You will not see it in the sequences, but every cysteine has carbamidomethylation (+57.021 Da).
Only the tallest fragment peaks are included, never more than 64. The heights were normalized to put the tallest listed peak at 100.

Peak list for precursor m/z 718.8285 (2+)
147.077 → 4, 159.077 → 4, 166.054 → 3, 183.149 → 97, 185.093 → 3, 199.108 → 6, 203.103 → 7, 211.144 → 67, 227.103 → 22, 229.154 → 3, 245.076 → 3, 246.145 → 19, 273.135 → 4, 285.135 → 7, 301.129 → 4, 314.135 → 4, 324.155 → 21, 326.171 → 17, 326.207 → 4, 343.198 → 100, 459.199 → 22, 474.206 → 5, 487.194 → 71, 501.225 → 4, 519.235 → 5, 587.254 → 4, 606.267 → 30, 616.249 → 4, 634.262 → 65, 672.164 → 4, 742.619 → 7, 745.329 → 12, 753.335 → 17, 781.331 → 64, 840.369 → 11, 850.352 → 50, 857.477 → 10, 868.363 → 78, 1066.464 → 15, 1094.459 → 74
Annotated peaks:
246.145	y2
343.198	y3
487.194	b4
634.262	b5
781.331	b6
868.363	b7
1094.459	b9
326.171	y3-NH3
616.249	b5-H2O
850.352	b7-H2O
474.206	b8-H2O 2+
587.254	b10-H2O 2+
159.077	a2
459.199	a4
606.267	a5
753.335	a6
840.369	a7
1066.464	a9
183.149	internal-PL-CO
185.093	internal-SP
199.108	internal-PE-CO
211.144	internal-PL
227.103	internal-PE
273.135	internal-YH-CO
285.135	internal-HF
301.129	internal-YH
314.135	internal-SPE
324.155	internal-PEP
519.235	internal-AYHF
Top candidate: DAYHFFSPEPLN - 99%
PTMs: none
Molecular formula: C68H89N15O20
Theoretical neutral mass: 1435.6408 Da
Precursor error: +1.1 ppm
Intensity explained: 94%
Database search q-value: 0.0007
From protein: Membrane-spanning 4-domains subfamily A member 6D (Ms4a6d, Q99N07)
Location: 161-172
Species: Mus musculus
Measured neutral mass: 1435.642 Da

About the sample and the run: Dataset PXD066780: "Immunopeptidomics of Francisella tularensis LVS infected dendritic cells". The spectra come from peptides that were not subjected to protease digestion. Measurements were performed with Q Exactive as the instrument.